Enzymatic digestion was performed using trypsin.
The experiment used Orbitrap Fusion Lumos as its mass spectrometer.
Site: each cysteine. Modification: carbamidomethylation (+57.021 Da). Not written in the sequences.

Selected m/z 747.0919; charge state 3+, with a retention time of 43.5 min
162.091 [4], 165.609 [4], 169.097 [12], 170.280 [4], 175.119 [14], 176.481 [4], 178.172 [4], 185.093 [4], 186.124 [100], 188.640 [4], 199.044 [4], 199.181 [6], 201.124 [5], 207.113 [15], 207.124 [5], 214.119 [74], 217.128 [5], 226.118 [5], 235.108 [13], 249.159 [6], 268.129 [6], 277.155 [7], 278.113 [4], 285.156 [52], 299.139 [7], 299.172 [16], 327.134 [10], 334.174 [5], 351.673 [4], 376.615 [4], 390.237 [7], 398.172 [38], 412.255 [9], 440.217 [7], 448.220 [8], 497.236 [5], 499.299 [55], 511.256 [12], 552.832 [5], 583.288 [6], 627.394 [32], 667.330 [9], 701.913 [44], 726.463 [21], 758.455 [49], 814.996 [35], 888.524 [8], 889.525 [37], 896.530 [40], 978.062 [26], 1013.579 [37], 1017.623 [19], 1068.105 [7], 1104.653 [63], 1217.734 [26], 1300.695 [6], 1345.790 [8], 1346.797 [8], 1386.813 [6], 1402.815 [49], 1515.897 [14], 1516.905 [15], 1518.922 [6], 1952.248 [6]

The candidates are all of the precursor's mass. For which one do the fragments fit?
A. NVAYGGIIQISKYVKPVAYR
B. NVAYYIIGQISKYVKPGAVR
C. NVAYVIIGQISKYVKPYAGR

It's B: NVAYYIIGQISKYVKPGAVR.

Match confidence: almost certain, 99%
Assignments: 186.124 [a2] | 214.119 [b2] | 1104.653 [y10] | 499.299 [y5] | 285.156 [b3] | 1402.815 [y13] | 758.455 [y14^2] | 701.913 [y13^2] | 896.530 [y16^2] | 398.172 [internal AYY] | 1013.579 [y18^2] | 889.525 [y8] | 814.996 [y15^2] | 627.394 [y6] | 978.062 [y17^2] | 1217.734 [y11] | 726.463 [y7] | 1017.623 [y9] | 299.172 [internal IGQ] | 1516.905 [y14 isotope] | 207.113 [internal AY-CO] | 1515.897 [y14] | 175.119 [y1] | 235.108 [internal AY] | 511.256 [internal AYYI] | 327.134 [internal YY] | 412.255 [internal IIGQ] | 448.220 [b4] | 1346.797 [y12 isotope] | 1345.790 [y12] | 277.155 [internal YI] | 299.139 [internal YY-CO] | 440.217 [internal YYI] | 390.237 [internal YII] | 268.129 [b3-NH3] | 249.159 [internal YI-CO] | 226.118 [internal PGA] | 497.236 [internal VAYY] | 334.174 [internal VAY] | 201.124 [internal IS] | 552.832 [y10^2]